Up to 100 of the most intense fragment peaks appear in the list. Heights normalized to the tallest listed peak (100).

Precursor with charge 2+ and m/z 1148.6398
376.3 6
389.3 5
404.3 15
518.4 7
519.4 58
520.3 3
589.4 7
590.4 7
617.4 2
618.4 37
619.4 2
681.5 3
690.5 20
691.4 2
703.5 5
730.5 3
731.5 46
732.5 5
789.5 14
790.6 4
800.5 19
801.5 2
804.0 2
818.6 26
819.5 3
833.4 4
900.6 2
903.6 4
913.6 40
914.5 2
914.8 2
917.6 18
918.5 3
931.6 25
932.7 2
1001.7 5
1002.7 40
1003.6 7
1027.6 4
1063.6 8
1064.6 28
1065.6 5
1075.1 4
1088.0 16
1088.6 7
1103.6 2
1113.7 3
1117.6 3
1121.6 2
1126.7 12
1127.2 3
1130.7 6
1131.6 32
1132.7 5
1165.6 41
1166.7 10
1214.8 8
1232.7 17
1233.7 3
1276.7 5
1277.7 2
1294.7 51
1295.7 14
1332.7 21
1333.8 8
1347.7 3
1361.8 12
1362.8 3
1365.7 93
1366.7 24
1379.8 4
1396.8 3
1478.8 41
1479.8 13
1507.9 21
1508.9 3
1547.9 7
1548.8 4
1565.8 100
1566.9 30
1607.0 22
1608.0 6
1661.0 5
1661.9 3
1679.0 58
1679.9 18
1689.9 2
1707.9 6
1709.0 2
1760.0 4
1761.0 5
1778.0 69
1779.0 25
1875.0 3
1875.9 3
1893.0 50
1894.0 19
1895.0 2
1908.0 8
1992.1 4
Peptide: [TMTpro]-VDVLSLAETFQVTAETIR
Confidence: 99%
Molecular formula: C96[13C]7H171N23[15N]2O33 | Mass error: +0.2 ppm | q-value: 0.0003 | Protein's organism: Streptomyces formicae | Neutral mass: 2295.265 Da | Stretches of unproven order: T16-R18
Peak annotations: y14 1565.8; y12 1365.7; y16 1778.0; b2 519.4; y15 1679.0; y11 1294.7; y17 1893.0; b4 731.5; y13 1478.8; y10 1165.6; b7 1002.7; b6-H2O 913.6; b3 618.4; b8 1131.6; y14 13C 1566.9; y9 1064.6; b5 818.6; b6 931.6; y12 13C 1366.7; b12 1607.0; b11 1507.9; y6 690.5; y17 13C 1894.0; b5-H2O 800.5; y15 13C 1679.9; y8 917.6; b9 1232.7; b1 404.3; y7 789.5; y11 13C 1295.7; y13 13C 1479.8; b10-H2O 1361.8; y10 13C 1166.7; b9-H2O 1214.8; b15 1908.0; y5 589.4; y14-H2O 1547.9; b7 13C 1003.6; y4 518.4; b13 1707.9; b12 13C 1608.0; a1 376.3; y3 389.3; y9 13C 1065.6; y15-H2O 1661.0; b4 13C 732.5; y11-H2O 1276.7; a4 703.5; b8 13C 1132.7; b10 1379.8; a6 903.6; y16-H2O 1760.0; b16-NH3 1992.1; b11 13C 1508.9; y12-H2O 1347.7; y8 13C 918.5; y17-H2O 1875.0; b2 13C 520.3; b5 13C 819.5; b9 13C 1233.7; b8-H2O 1113.7; b6 13C 932.7; y6 13C 691.4; a8 1103.6; b6-H2O 13C 914.5; b3 13C 619.4; y8-NH3 900.6; b13 13C 1709.0

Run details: Sample source (organism): Streptomyces formicae. Sample details: material: whole-cell biomass; medium: SFM agar; time: 5 days growth. Peptides were generated by digestion with trypsin. MS2 spectra: CID, acquired on Orbitrap Eclipse. Fragments were measured at unit resolution, so match them within 0.5 m/z.